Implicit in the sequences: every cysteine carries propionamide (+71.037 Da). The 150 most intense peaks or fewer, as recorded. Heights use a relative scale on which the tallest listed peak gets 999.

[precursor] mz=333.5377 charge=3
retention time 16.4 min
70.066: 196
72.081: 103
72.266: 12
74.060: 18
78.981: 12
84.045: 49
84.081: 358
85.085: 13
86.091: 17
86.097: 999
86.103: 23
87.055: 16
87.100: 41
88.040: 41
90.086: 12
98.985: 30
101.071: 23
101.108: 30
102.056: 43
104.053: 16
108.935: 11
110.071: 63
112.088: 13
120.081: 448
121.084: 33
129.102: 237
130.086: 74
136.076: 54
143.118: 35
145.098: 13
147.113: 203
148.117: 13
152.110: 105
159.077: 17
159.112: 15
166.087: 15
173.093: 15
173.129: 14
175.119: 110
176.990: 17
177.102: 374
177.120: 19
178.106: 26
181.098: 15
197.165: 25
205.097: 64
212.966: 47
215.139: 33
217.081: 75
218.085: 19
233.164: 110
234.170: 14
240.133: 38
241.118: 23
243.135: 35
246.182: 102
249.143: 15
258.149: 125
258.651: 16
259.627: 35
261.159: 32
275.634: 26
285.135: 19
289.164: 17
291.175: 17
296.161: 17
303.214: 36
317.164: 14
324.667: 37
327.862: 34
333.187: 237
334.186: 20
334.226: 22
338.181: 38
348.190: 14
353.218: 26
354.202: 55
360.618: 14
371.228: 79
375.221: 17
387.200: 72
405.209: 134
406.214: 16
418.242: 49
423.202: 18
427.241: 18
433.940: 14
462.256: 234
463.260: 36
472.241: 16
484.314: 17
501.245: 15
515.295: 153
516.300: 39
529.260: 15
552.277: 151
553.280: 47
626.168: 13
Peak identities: 70.066: imm P, 74.060: y1++, 84.045: imm E-H2O, 84.081: imm K-NH3, 85.085: imm K-NH3 M+1, 86.097: imm L/I, 87.100: imm L/I M+1, 88.040: imm D, 101.108: a1, 102.056: imm E, 112.088: imm R-NH3, 129.102: y1-H2O, 130.086: y1-NH3, 147.113: y1, 148.117: y1 M+1, 152.110: y2++, 240.133: b2-H2O, 241.118: b2-NH3, 249.143: y4-H2O++, 258.149: b2, 303.214: y2, 327.862: p-NH3+++, 353.218: b3-H2O, 354.202: b3-NH3, 371.228: b3, 418.242: y3, 427.241: y7-NH3++, 484.314: b4, 515.295: y4, 516.300: y4 M+1
Suggested sequence: KELLPDRK
P(correct): 99%
Theoretical neutral mass: 997.5920 Da
Mass error: -0.8 ppm
Bond coverage: 6 of 7
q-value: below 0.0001
Source protein: Methylcrotonoyl-CoA carboxylase subunit alpha, mitochondrial (MCCC1, E1BGC1)
Protein's organism: Bos taurus
Measured neutral mass: 997.591 Da
Stretches of unproven order: K1-E2

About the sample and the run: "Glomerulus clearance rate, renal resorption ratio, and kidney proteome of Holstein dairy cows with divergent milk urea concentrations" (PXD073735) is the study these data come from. Sampled organism(s): Bos taurus. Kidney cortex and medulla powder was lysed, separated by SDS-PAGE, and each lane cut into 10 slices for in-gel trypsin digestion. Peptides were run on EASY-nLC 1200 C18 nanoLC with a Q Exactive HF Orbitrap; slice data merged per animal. Sample details: strain: German Holstein; material: kidney cortex and medulla; medium: total mixed ration, 15% crude protein. Peptides were generated by digestion with trypsin. Tandem mass spectra were obtained on Q Exactive HF.